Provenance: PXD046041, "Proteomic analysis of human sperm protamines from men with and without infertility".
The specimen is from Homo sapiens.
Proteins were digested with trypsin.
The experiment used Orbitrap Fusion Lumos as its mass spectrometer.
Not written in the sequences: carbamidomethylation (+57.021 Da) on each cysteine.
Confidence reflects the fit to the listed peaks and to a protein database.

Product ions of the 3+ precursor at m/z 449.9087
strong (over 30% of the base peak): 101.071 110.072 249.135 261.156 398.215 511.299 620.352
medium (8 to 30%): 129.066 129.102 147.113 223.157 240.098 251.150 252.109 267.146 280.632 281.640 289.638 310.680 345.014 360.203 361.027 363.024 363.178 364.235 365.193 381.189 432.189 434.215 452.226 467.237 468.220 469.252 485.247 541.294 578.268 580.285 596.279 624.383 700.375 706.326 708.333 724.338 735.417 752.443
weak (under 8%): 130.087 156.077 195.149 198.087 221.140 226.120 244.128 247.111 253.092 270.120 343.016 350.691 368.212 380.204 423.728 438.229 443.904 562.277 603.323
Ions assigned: 101.071: imm. Q, 110.072: imm. H, 129.102: y1-H2O, 130.087: y1-NH3, 147.113: y1, 223.157: internal LH-CO, 244.128: y2-NH3, 249.135: b2-H2O, 251.150: internal LH, 252.109: internal HN, 261.156: y2, 267.146: b2, 289.638: b6-H2O(2+), 363.178: b4-H2O, 364.235: internal LLH, 365.193: internal LHN, 368.212: y6-NH3(2+), 380.204: y3-H2O, 381.189: b4, 398.215: y3, 443.904: precursor-H2O(3+), 468.220: b5, 511.299: y4, 541.294: y10(2+), 578.268: b6-H2O, 596.279: b6, 624.383: y5, 706.326: b7-H2O, 724.338: b7, 735.417: y6-NH3, 752.443: y6
Top hit: H[Oxidation]LGGSQQLLHNK (prob. 0.65)